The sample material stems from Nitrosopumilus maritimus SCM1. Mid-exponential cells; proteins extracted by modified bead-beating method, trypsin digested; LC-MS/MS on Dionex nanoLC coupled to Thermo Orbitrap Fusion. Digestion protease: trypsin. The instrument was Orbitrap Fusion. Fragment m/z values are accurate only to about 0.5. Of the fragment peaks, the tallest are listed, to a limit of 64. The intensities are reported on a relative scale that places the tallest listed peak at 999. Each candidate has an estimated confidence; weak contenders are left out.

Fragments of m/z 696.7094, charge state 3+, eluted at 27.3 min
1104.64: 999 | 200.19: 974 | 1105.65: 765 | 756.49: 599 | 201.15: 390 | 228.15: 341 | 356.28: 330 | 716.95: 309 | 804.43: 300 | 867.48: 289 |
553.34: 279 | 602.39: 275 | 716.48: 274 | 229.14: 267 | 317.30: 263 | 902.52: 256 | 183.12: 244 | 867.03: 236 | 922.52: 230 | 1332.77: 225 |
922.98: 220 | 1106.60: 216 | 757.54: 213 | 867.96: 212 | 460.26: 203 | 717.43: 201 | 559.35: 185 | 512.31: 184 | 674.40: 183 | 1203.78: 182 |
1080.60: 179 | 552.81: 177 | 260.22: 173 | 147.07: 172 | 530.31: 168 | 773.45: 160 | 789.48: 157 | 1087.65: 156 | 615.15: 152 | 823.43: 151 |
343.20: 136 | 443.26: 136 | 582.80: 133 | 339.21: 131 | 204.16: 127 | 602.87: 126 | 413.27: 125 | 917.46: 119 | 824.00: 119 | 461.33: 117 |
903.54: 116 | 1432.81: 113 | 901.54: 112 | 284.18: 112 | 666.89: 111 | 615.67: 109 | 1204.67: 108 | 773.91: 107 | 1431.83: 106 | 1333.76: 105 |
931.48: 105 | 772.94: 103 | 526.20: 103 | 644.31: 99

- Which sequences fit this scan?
  NLQSTIVEVPNHPINDLGK
Certainty: confident, 99%

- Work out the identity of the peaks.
  - y1, 147.07
- y2, 204.16
- y3, 317.30
- y10, 1104.64
- y10++, 552.81
- y11, 1203.78
- y11++, 602.39
- y13, 1431.83
- y13++, 716.48
- y14++, 772.94
- y15++, 823.43
- y16++, 867.03
- y17++, 931.48
- b2, 228.15
- b3, 356.28
- b4, 443.26
- y10-NH3, 1087.65
- b3-NH3, 339.21
- a2, 200.19
- y12++ or b12++, 666.89
- y7 or b7, 756.49
- y12 or b12, 1332.77
- y10 isotope, 1105.65
- y11 isotope, 1204.67
- y13 isotope, 1432.81